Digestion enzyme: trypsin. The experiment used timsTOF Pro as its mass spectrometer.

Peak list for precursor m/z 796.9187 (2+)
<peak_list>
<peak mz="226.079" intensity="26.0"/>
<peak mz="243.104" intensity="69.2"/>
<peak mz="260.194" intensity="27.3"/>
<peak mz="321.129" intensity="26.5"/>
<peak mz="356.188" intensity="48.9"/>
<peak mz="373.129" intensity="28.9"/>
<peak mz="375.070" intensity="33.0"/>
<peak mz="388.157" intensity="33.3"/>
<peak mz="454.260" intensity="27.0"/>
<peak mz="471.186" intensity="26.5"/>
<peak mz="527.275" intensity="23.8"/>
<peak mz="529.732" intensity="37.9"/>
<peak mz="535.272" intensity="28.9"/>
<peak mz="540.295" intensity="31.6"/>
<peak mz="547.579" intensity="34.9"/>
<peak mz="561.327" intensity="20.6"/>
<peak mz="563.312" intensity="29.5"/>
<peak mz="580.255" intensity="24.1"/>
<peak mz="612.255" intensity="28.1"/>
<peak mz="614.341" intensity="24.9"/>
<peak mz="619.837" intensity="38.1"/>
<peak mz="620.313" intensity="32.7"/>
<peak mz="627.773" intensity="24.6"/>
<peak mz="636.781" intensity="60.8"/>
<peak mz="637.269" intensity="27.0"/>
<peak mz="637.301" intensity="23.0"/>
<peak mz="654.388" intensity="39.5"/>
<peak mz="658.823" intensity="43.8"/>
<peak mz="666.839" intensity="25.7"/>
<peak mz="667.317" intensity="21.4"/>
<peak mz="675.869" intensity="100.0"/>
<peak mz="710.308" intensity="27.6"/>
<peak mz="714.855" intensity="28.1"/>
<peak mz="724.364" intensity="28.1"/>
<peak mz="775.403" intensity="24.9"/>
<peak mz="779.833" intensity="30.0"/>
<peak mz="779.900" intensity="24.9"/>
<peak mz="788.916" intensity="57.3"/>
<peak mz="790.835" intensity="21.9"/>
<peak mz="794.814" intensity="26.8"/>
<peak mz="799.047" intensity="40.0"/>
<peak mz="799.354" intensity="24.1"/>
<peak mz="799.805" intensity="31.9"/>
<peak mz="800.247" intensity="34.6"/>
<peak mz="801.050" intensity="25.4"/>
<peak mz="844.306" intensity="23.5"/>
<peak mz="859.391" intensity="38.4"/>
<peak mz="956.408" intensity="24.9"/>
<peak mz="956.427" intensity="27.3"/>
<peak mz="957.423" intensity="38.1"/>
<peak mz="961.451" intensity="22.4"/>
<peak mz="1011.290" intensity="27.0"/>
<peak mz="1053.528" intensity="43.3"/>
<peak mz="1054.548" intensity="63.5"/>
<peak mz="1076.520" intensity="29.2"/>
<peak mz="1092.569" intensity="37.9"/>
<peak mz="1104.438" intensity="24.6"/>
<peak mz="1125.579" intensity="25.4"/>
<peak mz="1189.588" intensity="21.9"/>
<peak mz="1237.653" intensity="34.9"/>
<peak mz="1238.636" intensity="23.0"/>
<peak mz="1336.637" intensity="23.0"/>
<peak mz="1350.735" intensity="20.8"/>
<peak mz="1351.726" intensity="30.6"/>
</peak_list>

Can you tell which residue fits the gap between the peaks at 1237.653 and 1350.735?
The spacing of 113.082 matches leucine or isoleucine (L/I), whose residue mass is 113.084.

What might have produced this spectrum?
NQLLADFHHIGSIK
Assignment confidence: almost certain

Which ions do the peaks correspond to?
260.19 = y2, 654.39 = y6, 1053.53 = y9, 527.28 = y9^2, 1237.65 = y11, 1350.74 = y12, 675.87 = y12^2, 243.10 = b2, 356.19 = b3, 1076.52 = b9, 1189.59 = b10, 667.32 = b12^2, 226.08 = b2-NH3, 658.82 = b12-NH3^2, 714.86 = b13-H2O^2, 535.27 = int FHHI

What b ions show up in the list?
b2, b3, b9, b10 and b12.

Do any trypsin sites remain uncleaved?
Missed sites: 0.

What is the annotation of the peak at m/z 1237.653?
Ion y11 is the peak at m/z 1237.653: the last 11 residues (LADFHHIGSIK), charge 1+.